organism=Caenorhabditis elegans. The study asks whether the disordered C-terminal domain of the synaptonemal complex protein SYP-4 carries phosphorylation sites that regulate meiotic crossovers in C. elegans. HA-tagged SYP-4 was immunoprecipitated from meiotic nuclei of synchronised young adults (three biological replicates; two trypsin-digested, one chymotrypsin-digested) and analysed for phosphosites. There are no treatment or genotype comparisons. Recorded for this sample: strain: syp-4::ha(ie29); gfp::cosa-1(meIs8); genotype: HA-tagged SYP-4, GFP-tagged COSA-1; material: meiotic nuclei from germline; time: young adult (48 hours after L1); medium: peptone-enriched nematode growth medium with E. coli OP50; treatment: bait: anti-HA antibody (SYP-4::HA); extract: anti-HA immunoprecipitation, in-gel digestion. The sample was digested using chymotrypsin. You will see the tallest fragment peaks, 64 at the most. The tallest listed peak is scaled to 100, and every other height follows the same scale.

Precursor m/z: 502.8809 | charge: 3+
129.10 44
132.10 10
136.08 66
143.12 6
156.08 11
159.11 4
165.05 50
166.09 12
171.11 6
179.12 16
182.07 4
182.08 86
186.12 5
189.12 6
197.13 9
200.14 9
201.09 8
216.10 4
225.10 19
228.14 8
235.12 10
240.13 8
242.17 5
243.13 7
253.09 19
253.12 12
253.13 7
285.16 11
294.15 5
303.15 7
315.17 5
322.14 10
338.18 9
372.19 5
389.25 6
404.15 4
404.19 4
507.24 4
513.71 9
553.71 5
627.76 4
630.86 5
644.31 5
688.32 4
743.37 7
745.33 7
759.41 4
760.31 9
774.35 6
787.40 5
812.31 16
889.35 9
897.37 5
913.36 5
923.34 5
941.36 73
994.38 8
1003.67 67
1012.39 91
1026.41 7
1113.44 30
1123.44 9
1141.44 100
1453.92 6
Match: DHC(+57.02)RNEEAEIAY
Posterior probability: 0.99
Formula: C61H91N19O24S
Precursor mass error: +0.2 ppm
From protein: Nuclear pore protein (npp-13, Q9BKT9)
Residues whose order the peaks leave open: D1-H2, C3-E6
Explained peaks:
y(1): 182.08
y(2): 253.12
b(2): 253.09
b(6): 812.31
b(7): 941.36
b(8): 1012.39
b(9): 1141.44
b(10)^2: 627.76
b(7)-H2O: 923.34
b(8)-H2O: 994.38
b(9)-H2O: 1123.44
a(2): 225.10
a(7): 913.36
a(9): 1113.44
int EA: 201.09
int EI: 243.13
immonium Y: 136.08